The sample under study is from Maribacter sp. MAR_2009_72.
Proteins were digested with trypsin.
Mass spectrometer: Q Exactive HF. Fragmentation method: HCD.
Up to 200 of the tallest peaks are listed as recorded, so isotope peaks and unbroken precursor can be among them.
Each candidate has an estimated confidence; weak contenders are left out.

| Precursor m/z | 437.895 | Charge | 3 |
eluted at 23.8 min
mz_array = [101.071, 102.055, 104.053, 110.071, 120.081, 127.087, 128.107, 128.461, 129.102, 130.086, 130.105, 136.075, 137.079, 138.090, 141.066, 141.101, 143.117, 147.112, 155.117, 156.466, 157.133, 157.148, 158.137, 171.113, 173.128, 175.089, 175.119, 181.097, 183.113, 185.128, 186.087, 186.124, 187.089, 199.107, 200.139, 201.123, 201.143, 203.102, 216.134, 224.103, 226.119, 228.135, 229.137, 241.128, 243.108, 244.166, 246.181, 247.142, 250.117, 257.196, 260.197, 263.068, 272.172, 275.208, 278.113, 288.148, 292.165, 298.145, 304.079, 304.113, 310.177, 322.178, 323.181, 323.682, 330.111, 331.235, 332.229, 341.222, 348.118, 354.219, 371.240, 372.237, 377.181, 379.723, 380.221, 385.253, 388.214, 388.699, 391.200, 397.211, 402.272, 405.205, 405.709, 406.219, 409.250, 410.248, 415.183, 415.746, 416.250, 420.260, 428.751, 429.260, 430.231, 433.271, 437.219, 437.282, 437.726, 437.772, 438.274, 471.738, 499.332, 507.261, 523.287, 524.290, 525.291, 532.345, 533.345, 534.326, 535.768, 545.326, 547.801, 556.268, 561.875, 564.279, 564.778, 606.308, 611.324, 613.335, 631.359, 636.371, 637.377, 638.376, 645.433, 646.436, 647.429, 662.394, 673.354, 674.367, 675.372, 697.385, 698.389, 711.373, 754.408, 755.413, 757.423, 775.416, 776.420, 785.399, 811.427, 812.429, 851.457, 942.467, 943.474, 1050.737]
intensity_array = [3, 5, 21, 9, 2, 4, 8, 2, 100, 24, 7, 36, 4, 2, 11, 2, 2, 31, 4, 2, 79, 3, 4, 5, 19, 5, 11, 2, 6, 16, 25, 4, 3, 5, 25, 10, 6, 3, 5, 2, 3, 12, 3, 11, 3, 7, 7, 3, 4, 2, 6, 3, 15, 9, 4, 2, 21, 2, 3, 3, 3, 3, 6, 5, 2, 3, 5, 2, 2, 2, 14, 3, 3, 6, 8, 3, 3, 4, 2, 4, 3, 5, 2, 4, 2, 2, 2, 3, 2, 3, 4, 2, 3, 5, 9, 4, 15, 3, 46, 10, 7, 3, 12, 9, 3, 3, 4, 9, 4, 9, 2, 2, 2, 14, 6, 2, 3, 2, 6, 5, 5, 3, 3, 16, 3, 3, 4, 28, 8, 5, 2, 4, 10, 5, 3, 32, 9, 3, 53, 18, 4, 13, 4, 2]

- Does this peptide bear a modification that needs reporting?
  No modifications to list.

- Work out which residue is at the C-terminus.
  It is lysine (K).

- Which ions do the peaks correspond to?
  147.112 (y1+), 275.208 (y2+), 332.229 (y3+), 433.271 (y4+), 534.326 (y5+), 697.385 (y6+), 754.408 (y7+), 811.427 (y8+), 406.219 (y8++), 942.467 (y9+), 471.738 (y9++), 507.261 (y10++), 535.768 (y11++), 564.279 (y12++), 185.128 (b2+), 129.102 (y1-H2O+), 130.086 (y1-NH3+), 257.196 (y2-H2O+), 397.211 (y8-H2O++), 157.133 (a2+), 186.087 (internal-GGA), 228.135 (internal-LGG), 278.113 (internal-GGY), 104.053 (imm. M), 136.075 (imm. Y), 130.105 (y1-H2O+ M+1), 137.079 (imm. Y M+1), 158.137 (a2+ M+1), 187.089 (internal-GGA M+1), 229.137 (internal-LGG M+1), 564.778 (y12++ M+1), 698.389 (y6+ M+1), 755.413 (y7+ M+1), 812.429 (y8+ M+1), 943.474 (y9+ M+1)

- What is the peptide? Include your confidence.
  1) ALGGAMGGYTTGKK 0.99

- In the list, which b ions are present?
  b2.